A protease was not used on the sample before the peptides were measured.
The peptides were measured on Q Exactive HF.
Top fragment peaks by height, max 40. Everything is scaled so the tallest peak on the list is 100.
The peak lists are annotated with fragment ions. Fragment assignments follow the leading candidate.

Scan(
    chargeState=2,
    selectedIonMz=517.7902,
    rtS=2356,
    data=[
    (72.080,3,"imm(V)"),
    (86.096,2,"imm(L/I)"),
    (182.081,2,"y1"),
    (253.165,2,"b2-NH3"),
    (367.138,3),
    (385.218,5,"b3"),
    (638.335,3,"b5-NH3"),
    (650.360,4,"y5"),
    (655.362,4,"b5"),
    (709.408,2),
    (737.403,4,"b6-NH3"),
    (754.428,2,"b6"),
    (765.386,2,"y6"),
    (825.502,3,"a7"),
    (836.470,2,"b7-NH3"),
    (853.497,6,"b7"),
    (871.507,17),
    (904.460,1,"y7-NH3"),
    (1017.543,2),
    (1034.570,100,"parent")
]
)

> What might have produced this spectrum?
#1 IRDNRVVY [0.99]

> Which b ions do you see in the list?
b3, b5, b6 and b7.

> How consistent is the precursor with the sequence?
Error -1.0 ppm vs. calculated m/z 517.7907.

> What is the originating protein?
T-complex protein 1 subunit epsilon (CCT5, P48643, Homo sapiens), residues 413 to 420.

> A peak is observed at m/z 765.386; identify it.
At m/z 765.386 the ion is y6, which denotes the last 6 residues (DNRVVY), charge 1+.